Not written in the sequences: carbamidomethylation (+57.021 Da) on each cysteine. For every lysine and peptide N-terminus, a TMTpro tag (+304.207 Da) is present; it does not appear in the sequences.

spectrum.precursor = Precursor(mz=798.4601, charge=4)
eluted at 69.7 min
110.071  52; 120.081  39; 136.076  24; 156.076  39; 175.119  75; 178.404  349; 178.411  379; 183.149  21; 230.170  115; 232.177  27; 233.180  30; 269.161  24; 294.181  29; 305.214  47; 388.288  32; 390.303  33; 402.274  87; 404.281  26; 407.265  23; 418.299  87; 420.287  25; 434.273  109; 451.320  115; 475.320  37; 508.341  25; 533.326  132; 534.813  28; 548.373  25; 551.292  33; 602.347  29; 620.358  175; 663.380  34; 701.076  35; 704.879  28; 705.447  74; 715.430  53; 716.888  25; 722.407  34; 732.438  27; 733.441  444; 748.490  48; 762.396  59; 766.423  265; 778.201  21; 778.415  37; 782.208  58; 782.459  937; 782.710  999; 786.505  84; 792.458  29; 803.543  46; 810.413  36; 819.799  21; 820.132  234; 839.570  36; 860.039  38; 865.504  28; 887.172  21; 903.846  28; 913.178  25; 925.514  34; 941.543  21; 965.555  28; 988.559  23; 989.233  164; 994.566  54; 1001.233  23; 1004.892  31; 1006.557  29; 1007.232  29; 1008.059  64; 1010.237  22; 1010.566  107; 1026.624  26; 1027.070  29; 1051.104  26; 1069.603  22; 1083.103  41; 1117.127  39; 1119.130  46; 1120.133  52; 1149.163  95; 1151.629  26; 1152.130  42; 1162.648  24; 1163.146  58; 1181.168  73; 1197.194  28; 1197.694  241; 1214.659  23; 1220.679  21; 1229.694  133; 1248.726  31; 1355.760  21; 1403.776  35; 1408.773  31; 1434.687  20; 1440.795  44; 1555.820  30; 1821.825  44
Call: LDSLPPVIKFCTSAADM(ox)KIR
Posterior probability: 0.99
PTMs: oxidation on M17 | Matched intensity: 59% | Cleavages seen: 11 of 19 | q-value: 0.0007 | Residues whose order the peaks leave open: P6-V7, I8-K9, C11-A14, A15-D16, M17-I19
Fragment annotation:
782.710	precursor-CH4SO++++ iso1
782.459	precursor-CH4SO++++
733.441	b4
1197.694	y16-CH4SO++
820.132	y16+++
620.358	b3
1229.694	y16++
533.326	b2
434.273	y4++
1149.163	y15-CH4SO++
418.299	b1
402.274	y4-CH4SO++
786.505	b9++
175.119	y1
705.447	a4
1181.168	y15++
1163.146	b16++ iso1
715.430	b4-H2O
305.214	cleaved tag
803.543	y4-CH4SO
1083.103	y13++
120.081	F immonium
860.039	b10++
778.415	y11-CH4SO++
839.570	int(PPVIK)
810.413	y11++
722.407	y13+++
390.303	a1
1248.726	y9-CH4SO
1555.820	y11-CH4SO
602.347	b3-H2O
294.181	int(PPV)
1026.624	b7
1051.104	y13-CH4SO++
1162.648	b16++
407.265	int(LPPV)
1069.603	b14++
1220.679	y16-H2O++

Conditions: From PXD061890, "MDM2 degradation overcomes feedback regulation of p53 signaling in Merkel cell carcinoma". Biological source: Homo sapiens. The enzyme used for digestion was trypsin. Instrument: Orbitrap Fusion Lumos, HCD.